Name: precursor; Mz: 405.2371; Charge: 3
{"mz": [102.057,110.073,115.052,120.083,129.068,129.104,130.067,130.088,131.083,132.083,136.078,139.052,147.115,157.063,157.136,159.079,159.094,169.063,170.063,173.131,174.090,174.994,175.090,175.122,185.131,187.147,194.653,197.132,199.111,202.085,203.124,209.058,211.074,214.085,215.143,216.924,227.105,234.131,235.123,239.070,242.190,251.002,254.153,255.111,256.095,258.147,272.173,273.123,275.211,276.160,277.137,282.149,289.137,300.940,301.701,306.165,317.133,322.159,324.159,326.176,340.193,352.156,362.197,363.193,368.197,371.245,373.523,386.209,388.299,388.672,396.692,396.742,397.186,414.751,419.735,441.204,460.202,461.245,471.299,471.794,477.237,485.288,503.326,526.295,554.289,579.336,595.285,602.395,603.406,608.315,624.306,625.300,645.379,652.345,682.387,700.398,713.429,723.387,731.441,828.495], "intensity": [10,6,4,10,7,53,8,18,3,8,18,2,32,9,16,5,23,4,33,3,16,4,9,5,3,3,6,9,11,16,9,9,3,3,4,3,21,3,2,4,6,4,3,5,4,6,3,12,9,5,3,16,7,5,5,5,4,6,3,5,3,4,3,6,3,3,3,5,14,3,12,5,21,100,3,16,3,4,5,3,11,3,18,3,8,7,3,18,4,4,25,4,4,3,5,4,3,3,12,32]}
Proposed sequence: NSAIPEVDLKK [confident]
Mods: none
Error: +14.9 ppm
Matched intensity: 47%
Bonds covered: 9 of 10
Protein: 2,3,4,5-tetrahydropyridine-2,6-dicarboxylate N-acetyltransferase (dapD, A0A1D2KYQ9)
Taxon: Brochothrix thermosphacta
Observed mass: 1212.689 Da
Residues the ladder does not order: N1-S2
Interpreted peaks:
147.115: y1+
275.211: y2+
388.299: y3+
194.653: y3++
503.326: y4+
602.395: y5+
301.701: y5++
731.441: y6+
828.495: y7+
414.751: y7++
471.299: y8++
202.085: b2+
273.123: b3+
386.209: b4+
129.104: y1-H2O+
130.088: y1-NH3+
713.429: y6-H2O+
255.111: b3-H2O+
256.095: b3-NH3+
368.197: b4-H2O+
595.285: b6-NH3+
174.090: a2+
326.176: internal PEV
340.193: internal IPE
441.204: internal PEVD
554.289: internal PEVDL
682.387: internal PEVDLK
102.057: imm. E

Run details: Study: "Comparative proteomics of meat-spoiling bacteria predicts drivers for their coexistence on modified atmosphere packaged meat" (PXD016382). Experimental condition: material: bacterial cells; medium: meat simulation medium; time: exponential growth phase. The protein sample was treated with trypsin for digestion. Run on Q Exactive HF-X, fragmented with HCD.